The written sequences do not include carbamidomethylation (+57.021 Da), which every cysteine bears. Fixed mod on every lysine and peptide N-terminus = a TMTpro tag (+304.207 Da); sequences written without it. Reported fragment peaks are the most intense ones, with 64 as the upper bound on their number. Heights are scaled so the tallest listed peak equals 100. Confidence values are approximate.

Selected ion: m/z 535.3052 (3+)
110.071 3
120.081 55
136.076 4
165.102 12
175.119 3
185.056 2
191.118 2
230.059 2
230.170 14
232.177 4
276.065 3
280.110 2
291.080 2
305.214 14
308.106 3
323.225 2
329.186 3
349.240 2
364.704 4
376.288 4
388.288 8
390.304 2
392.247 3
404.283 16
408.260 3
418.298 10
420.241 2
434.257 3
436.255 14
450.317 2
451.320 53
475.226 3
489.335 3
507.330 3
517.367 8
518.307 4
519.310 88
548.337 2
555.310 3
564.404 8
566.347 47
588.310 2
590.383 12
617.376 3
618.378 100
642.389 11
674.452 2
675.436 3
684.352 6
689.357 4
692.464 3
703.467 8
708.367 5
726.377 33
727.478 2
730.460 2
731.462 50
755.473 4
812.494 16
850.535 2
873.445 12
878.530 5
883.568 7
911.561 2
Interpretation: VDVIFCDK
Reliability: 99%
Also possible: none found
Chemical formula: C60[13C]14H120N12[15N]4O20S
Explained intensity: 71%
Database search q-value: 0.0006
Source protein: Ubiquitin carboxyl-terminal hydrolase 7 (Usp7, Q6A4J8)
Protein's organism: Mus musculus
Precursor neutral mass: 1602.894 Da
Marked peaks: 120.081 (imm F), 276.065 (internal CD), 280.110 (internal FC-28), 305.214 (tag ion), 308.106 (internal FC), 376.288 (a1), 404.283 (b1), 451.320 (y1), 519.310 (b2), 548.337 (y2-18), 566.347 (y2), 590.383 (a3), 618.378 (b3), 703.467 (a4), 708.367 (y3-18), 726.377 (y3), 731.462 (b4), 850.535 (a5), 873.445 (y4), 878.530 (b5)

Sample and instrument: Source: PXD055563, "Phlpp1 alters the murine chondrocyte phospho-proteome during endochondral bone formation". In terms of species, the sample is from Mus musculus. Sample conditions: material: chondrocytes; extract: total protein (unenriched); fraction: 09. Digestion was done with trypsin. Data acquired on Orbitrap Fusion Lumos.